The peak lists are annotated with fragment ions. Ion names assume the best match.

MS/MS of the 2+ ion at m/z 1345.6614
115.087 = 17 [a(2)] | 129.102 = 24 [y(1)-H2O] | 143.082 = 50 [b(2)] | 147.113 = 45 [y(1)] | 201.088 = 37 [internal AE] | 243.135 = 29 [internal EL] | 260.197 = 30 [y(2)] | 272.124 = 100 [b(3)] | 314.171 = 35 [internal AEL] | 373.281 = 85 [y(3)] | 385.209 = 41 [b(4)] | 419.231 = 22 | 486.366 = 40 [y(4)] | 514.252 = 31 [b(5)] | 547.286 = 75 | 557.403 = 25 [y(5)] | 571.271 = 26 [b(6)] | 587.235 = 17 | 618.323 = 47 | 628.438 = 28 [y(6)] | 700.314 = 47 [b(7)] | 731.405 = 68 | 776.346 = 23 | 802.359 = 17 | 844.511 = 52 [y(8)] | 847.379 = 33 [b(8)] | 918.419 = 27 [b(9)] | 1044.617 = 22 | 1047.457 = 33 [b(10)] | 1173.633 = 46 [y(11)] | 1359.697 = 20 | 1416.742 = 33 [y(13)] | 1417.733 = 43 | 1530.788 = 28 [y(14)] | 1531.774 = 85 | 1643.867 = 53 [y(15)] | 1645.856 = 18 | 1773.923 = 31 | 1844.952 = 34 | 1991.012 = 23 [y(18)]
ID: AAELEGEFAELNGWEAESEAAILLK, probability 0.99
Calculated mass: 2689.3123 Da | Precursor mass error: -1.5 ppm | Explained intensity: 66% | Organism: Bacillus subtilis | Precursor neutral mass: 2689.308 Da | Stretches of unproven order: G13-W14, E15-E17, S18-E19

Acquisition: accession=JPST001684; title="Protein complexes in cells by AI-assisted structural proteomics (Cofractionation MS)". Sample organism: Bacillus subtilis subsp. subtilis str. 168. Experimental condition: strain: 168. Protein cleavage by trypsin. These spectra were measured on Q Exactive.